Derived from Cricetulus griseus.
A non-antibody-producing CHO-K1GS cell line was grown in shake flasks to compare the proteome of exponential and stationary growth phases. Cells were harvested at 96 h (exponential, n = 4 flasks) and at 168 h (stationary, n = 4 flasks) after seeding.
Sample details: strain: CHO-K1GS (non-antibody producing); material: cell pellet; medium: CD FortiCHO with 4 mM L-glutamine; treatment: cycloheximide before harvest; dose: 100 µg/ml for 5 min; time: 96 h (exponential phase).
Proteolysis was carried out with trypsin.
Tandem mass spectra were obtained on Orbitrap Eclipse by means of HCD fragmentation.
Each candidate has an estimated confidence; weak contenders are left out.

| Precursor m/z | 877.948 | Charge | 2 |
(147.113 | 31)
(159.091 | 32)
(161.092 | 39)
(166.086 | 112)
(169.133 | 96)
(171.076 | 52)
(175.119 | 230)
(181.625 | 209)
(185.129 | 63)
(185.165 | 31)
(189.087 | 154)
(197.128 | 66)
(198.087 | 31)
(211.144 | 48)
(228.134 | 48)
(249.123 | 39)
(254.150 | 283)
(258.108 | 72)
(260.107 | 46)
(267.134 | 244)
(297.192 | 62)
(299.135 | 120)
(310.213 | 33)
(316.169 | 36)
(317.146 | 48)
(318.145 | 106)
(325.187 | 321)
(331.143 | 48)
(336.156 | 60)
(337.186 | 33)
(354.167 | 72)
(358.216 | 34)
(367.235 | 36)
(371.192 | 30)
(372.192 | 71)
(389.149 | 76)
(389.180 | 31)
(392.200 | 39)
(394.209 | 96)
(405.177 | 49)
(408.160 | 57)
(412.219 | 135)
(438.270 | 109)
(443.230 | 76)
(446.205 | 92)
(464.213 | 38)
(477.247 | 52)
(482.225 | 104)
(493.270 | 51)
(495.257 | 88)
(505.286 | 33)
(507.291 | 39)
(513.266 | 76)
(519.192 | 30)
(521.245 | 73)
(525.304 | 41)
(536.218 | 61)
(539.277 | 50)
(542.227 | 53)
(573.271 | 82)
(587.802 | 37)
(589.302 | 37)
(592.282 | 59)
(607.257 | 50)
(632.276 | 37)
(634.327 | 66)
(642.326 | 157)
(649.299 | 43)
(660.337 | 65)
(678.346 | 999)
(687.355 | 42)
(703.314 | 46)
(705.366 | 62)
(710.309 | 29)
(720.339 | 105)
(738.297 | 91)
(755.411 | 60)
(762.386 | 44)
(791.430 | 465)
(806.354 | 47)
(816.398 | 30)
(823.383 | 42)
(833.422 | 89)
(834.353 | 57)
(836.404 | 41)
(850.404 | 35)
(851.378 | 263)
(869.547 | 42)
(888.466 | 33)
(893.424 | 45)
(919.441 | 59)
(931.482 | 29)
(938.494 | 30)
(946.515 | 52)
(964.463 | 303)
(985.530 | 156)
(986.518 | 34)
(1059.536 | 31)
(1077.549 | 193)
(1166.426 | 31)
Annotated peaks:
| m/z | ion |
|---|---|
| 166.086 | y1+ |
| 267.134 | y2+ |
| 354.167 | y3+ |
| 482.225 | y5+ |
| 678.346 | y7+ |
| 791.430 | y8+ |
| 185.129 | b2+ |
| 316.169 | b3+ |
| 573.271 | b5+ |
| 720.339 | b6+ |
| 851.378 | b7+ |
| 964.463 | b8+ |
| 1077.549 | b9+ |
| 249.123 | y2-H2O+ |
| 336.156 | y3-H2O+ |
| 464.213 | y5-H2O+ |
| 660.337 | y7-H2O+ |
| 703.314 | b6-NH3+ |
| 834.353 | b7-NH3+ |
| 1059.536 | b9-H2O+ |
| 823.383 | a7+ |
| 228.134 | int VGA |
| 254.150 | int PVG |
| 310.213 | int LPV |
| 317.146 | int GAST |
| 325.187 | int PVGA |
| 331.143 | int AMQ |
| 358.216 | int MIL |
| 367.235 | int LPVG |
| 389.149 | int MQE |
| 392.200 | int FMI |
| 405.177 | int QEF |
| 408.160 | int EFM |
| 412.219 | int PVGAS |
| 505.286 | int FMIL |
| 513.266 | int PVGAST |
| 521.245 | int EFMI |
| 536.218 | int MQEF |
Peptide call: LAMQEFMILPVGASTF
Conf.: 0.99
Measured neutral mass: 1753.881 Da
Order taken from the database: L1-A2, Q4-E5, P10-V11, G12-A13